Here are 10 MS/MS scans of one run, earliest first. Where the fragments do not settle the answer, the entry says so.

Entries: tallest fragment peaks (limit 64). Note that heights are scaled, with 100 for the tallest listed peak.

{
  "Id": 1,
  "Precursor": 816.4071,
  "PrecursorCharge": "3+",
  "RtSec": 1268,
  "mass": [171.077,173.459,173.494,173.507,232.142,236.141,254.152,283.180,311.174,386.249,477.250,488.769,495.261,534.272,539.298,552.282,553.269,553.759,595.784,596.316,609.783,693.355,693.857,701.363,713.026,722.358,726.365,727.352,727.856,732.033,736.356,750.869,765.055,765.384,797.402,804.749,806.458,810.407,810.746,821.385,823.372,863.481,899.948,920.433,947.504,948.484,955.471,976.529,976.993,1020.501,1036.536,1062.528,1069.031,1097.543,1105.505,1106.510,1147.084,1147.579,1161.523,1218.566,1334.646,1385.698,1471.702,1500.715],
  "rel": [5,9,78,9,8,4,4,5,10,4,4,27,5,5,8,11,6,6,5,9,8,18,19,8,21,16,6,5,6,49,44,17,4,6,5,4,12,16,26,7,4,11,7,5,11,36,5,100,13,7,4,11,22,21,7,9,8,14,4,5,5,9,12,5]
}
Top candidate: GPVGPSGPP(+15.99)GKDGASGHP(+15.99)GPIGPP(+15.99)GPR
Reliability: 0.65
Lower-ranked matches: nothing close
Annotation:
171.077	P(+15.99)G internal
236.141	b3-H2O
254.152	b3
283.180	a4
311.174	b4
477.250	b6-H2O
488.769	y10²⁺
495.261	b6
534.272	b7-H2O
539.298	y5
552.282	b7
596.316	y6
693.355	y15²⁺
693.857	y15²⁺ 13C
727.352	b17-H2O²⁺
727.856	b17-H2O²⁺ 13C
732.033	y24³⁺
736.356	b17²⁺
750.869	y16²⁺
765.055	y25³⁺
765.384	y25³⁺ 13C
797.402	y26³⁺
806.458	y8
810.407	precursor-H2O³⁺
810.746	precursor-NH3³⁺
821.385	b19²⁺
863.481	y9
899.948	y19²⁺
947.504	b11
948.484	y20²⁺
976.529	y10
976.993	y21²⁺
1020.501	y22²⁺
1062.528	b12
1069.031	y23²⁺
1097.543	y24²⁺
1147.084	y25²⁺
1147.579	y25²⁺ 13C
1334.646	b16
1385.698	y15
1471.702	b17
1500.715	y16

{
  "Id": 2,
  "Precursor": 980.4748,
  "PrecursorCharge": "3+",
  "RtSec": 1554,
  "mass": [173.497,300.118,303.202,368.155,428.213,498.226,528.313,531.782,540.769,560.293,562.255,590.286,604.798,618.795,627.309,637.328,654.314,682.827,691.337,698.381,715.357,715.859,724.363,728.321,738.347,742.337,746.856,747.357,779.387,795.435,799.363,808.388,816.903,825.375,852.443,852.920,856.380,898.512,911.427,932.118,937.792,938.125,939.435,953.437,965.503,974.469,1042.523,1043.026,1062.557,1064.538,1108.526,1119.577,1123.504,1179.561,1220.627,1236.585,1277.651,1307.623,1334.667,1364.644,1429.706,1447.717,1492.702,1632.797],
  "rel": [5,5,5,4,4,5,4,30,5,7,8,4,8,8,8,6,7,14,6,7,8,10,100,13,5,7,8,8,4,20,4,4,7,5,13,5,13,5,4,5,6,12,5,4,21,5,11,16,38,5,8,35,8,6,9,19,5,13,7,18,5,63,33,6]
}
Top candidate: GAP(+15.99)GEKGEGGPP(+15.99)GIAGQP(+15.99)GGTGPP(+15.99)GPP(+15.99)GPQGVK
Reliability: 0.65
Lower-ranked matches: nothing close
Annotation:
300.118	P(+15.99)GE internal
303.202	y3
428.213	P(+15.99)GEK internal
528.313	y5
531.782	y11²⁺
560.293	y12²⁺
562.255	b13²⁺
618.795	b14²⁺
654.314	b15²⁺
682.827	b16²⁺
698.381	y7
715.357	y16-H2O²⁺
715.859	y16-H2O²⁺ 13C
724.363	y16²⁺
738.347	b17-NH3²⁺
742.337	b8
746.856	b17²⁺
747.357	b17²⁺ 13C
779.387	y17-H2O²⁺
795.435	y8
799.363	b9
808.388	y18-NH3²⁺
816.903	y18²⁺
856.380	b10
937.792	y31³⁺
938.125	y31³⁺ 13C
939.435	b22²⁺
953.437	b11
965.503	y10
974.469	precursor-H2O³⁺
1042.523	y23²⁺
1043.026	y23²⁺ 13C
1062.557	y11
1119.577	y12
1123.504	b13
1220.627	y13
1236.585	b14
1277.651	y14
1307.623	b15
1334.667	y15
1364.644	b16
1429.706	y16-H2O
1447.717	y16
1492.702	b17
1632.797	y18

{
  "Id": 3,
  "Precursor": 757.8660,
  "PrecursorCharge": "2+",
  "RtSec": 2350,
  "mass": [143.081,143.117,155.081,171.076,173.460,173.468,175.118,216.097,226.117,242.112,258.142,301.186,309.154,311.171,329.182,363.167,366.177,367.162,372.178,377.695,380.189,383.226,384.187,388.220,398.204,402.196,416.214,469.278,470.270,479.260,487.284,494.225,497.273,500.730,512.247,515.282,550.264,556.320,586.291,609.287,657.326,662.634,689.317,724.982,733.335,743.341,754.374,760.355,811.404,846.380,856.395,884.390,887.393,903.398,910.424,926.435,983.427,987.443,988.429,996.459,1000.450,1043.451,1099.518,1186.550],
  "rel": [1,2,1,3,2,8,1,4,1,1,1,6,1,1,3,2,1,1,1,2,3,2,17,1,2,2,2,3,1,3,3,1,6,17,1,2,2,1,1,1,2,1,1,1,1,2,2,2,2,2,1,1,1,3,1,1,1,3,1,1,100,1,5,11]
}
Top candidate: SAGISVPGP(+15.99)M(+15.99)GP(+15.99)SGPR
Reliability: 0.30
Lower-ranked matches: SAGISVPGP(+15.99)M(+15.99)GPSGP(+15.99)R 0.30; SAGISVP(+15.99)GPM(+15.99)GP(+15.99)SGPR 0.05; SAGISVP(+15.99)GPM(+15.99)GPSGP(+15.99)R 0.05
The fragments leave the site open.
Annotation (best match):
143.081	GP(+15.99)-CO internal
155.081	PG internal
171.076	GP(+15.99) internal
175.118	y1
216.097	b3
242.112	SGP internal
258.142	GIS internal
301.186	a4
311.171	b4-H2O
329.182	b4
388.220	a5
398.204	b5-H2O
416.214	b5
487.284	a6
497.273	b6-H2O
500.730	y10²⁺
512.247	y5-NH3
515.282	b6
550.264	y11²⁺
586.291	y6
733.335	y7
846.380	y8
903.398	y9
983.427	y10-NH3
1000.450	y10
1099.518	b12
1186.550	b13

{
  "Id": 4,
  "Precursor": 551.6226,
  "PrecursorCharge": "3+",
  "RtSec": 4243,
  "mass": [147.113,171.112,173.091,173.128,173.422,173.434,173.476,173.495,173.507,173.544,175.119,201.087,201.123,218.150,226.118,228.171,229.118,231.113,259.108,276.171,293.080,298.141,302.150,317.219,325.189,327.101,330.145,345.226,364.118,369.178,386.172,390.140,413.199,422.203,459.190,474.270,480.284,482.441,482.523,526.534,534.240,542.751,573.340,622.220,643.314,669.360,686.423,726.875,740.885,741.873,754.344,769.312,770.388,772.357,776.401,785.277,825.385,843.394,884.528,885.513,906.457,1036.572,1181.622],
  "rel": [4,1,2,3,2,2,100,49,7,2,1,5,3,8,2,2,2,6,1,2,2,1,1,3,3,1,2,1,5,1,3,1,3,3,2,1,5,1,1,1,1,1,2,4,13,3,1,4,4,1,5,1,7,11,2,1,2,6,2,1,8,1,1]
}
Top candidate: LSDGVFKPDTFQ(+0.98)GLK
Reliability: 0.85
Lower-ranked matches: nothing close
Calculated monoisotopic mass: 1651.8457 Da | Mass error: +0.1 ppm | Explained intensity: 11% | Cleavages seen: 7 of 14 | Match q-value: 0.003 | Protein's organism: Sus scrofa
Annotation:
147.113	y1
173.128	a2
201.123	b2
298.141	b3-H2O
317.219	y3
669.360	y12²⁺
726.875	y13²⁺
770.388	y14²⁺
906.457	y8
1181.622	y10

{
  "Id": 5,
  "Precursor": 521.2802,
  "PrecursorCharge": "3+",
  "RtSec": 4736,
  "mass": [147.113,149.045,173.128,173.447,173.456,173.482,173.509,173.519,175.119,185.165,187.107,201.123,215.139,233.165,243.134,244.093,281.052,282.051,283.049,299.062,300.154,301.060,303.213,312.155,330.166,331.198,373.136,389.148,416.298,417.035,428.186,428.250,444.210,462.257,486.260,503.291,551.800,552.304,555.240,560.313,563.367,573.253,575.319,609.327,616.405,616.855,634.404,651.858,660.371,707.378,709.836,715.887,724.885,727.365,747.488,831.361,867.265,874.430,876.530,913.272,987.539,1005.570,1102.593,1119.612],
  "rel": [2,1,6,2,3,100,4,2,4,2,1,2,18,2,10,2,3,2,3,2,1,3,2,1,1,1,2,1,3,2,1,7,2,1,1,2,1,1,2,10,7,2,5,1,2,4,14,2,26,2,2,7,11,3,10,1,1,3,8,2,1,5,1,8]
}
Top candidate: ADAK(+58.01)PSVFIFPPSK
Reliability: 0.35
Lower-ranked matches: nothing close
Annotation:
147.113	y1
331.198	y3
428.250	y4
444.210	b4
575.319	y5
727.365	b7
874.430	b8

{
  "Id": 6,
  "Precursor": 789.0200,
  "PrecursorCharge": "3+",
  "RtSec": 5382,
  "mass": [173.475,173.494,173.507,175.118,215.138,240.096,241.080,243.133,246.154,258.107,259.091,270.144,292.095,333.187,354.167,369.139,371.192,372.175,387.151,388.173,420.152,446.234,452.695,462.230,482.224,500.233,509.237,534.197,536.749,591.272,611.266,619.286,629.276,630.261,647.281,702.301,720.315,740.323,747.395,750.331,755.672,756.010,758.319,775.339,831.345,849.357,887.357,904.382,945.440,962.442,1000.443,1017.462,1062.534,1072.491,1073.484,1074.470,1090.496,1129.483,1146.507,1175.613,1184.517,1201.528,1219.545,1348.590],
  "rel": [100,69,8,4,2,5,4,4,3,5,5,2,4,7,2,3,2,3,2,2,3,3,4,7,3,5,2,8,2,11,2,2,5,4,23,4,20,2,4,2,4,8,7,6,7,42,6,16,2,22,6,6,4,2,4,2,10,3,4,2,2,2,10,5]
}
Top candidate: M(+31.99)QQNIQELEEQLEEEESAR
Reliability: 0.90
Lower-ranked matches: nothing close
Calculated monoisotopic mass: 2364.0387 Da | Mass error: -0.2 ppm | Explained intensity: 56% | Cleavages seen: 17 of 18 | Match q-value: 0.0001
Annotation:
175.118	y1
215.138	EL-CO internal
240.096	QE-H2O internal
241.080	EE-H2O internal
243.133	EL internal
246.154	y2
258.107	QE internal
259.091	EE internal
292.095	b2
333.187	y3
354.167	ELE-H2O internal
369.139	EEQ-H2O internal
371.192	IQE internal
372.175	ELE internal
387.151	EEQ internal
420.152	b3
462.230	y4
500.233	QELE internal
534.197	b4
536.749	y9-H2O²⁺
591.272	y5
619.286	a5
629.276	b5-H2O
647.281	b5
702.301	y6-H2O
720.315	y6
758.319	b6-NH3
775.339	b6
831.345	y7-H2O
849.357	y7
887.357	b7-NH3
904.382	b7
962.442	y8
1000.443	b8-NH3
1017.462	b8
1072.491	y9-H2O
1090.496	y9
1129.483	b9-NH3
1146.507	b9
1201.528	y10-H2O
1219.545	y10
1348.590	y11

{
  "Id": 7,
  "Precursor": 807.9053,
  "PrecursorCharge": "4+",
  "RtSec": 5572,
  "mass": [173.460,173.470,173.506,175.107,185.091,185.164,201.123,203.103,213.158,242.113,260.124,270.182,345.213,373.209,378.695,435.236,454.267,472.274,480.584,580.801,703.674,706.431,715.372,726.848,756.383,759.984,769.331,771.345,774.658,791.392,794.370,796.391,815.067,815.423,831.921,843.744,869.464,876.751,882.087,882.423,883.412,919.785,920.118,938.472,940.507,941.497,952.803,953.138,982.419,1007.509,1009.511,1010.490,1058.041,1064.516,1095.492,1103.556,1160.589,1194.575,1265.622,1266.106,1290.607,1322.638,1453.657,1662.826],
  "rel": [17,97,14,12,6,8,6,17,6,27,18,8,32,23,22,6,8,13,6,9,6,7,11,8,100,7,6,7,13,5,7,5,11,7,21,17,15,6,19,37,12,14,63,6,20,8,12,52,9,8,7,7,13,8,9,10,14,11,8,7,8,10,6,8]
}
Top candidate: TTGIVLDSGDGVTHNVPIYEGYALP(+15.99)HAIM(+15.99)R
Reliability: 0.50
Lower-ranked matches: TTGIVLDSGDGVTHNVPIYEGYALPH(+15.99)AIM(+15.99)R 0.10; TTGIVLDSGDGVTHNVPIYEGYALP(+15.99)H(+15.99)AIMR 0.10
The fragments leave the site open.
Annotation (best match):
175.107	a2
185.091	b2-H2O
185.164	IV-CO internal
201.123	VT internal
203.103	b2
213.158	IV internal
242.113	b3-H2O
260.124	b3
270.182	GIV internal
345.213	a4
373.209	b4
378.695	y6²⁺
435.236	y3
454.267	b5-H2O
472.274	b5
580.801	y10²⁺
726.848	y12²⁺
756.383	y6
831.921	y14²⁺
843.744	y23³⁺
869.464	y7
882.087	y24³⁺
882.423	y24³⁺ 13C
919.785	y25³⁺
938.472	y16²⁺
940.507	y8
952.803	y26³⁺
1009.511	y28³⁺
1103.556	y9
1160.589	y10
1322.638	y24²⁺
1662.826	y14

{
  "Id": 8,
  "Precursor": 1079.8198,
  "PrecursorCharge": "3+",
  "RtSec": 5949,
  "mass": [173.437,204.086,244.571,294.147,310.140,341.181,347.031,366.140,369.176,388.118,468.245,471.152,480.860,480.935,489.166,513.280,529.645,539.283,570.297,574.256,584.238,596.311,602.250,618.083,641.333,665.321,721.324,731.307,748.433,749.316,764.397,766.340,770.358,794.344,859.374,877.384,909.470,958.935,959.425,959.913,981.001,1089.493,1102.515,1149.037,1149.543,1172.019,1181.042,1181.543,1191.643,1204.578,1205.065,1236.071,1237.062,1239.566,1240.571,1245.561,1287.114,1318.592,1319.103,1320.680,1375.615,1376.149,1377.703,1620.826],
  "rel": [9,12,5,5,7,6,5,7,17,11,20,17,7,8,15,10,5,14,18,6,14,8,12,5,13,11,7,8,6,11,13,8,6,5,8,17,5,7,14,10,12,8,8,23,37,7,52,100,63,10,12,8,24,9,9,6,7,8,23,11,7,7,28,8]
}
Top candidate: C(+58.01)PETLFQPSFIGM(+31.99)ESAGIHETTYNSIM(+15.99)K
Reliability: 0.35
Lower-ranked matches: nothing close
Annotation:
294.147	y2
388.118	b3
471.152	b4-H2O
489.166	b4
574.256	a5
584.238	b5-H2O
602.250	b5
721.324	a6
731.307	b6-H2O
749.316	b6
859.374	b7-H2O
877.384	b7
909.470	y8-CH4SO
958.935	y17²⁺
1102.515	y9
1149.037	y21-CH4SO²⁺
1149.543	y21-CH4SO²⁺ 13C
1172.019	y21-H2O²⁺
1181.042	y21²⁺
1181.543	y21²⁺ 13C
1236.071	y22-H2O²⁺
1239.566	y10
1240.571	y10 13C
1318.592	y23²⁺
1319.103	y23²⁺ 13C

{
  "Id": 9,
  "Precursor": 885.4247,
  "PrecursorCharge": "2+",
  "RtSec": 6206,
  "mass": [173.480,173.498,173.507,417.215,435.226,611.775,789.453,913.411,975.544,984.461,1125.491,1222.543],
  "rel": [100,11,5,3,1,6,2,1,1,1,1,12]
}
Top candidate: SISFIPPDGEFELM(+31.99)R
Reliability: 0.35
Lower-ranked matches: nothing close
Annotation:
417.215	b4-H2O
435.226	b4
611.775	y10²⁺
913.411	y7
1125.491	y9
1222.543	y10

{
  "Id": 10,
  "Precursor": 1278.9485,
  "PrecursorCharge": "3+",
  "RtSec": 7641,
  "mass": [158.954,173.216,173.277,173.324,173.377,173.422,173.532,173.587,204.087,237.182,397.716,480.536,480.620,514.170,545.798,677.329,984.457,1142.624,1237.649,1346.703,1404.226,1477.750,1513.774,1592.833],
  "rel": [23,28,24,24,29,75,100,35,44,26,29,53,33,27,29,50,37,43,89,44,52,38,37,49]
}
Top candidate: FGSSDSAGTAFDAFPDQVAIQLNDTHPALAIP(+15.99)ELM(+15.99)R
Reliability: 0.35
Lower-ranked matches: nothing close
Annotation:
677.329	y5
1142.624	y10
1237.649	y22²⁺
1346.703	y24²⁺
1404.226	y25²⁺
1477.750	y26²⁺

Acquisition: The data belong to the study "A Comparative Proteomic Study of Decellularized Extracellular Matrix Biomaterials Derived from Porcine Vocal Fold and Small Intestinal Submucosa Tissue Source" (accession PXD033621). The sample was taken from Sus scrofa. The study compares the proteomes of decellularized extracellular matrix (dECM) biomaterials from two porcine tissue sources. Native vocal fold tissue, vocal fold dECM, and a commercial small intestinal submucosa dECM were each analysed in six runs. Sample conditions: material: small intestinal submucosa; treatment: decellularized (commercial). Digestion enzyme: trypsin. Recorded on Orbitrap Fusion.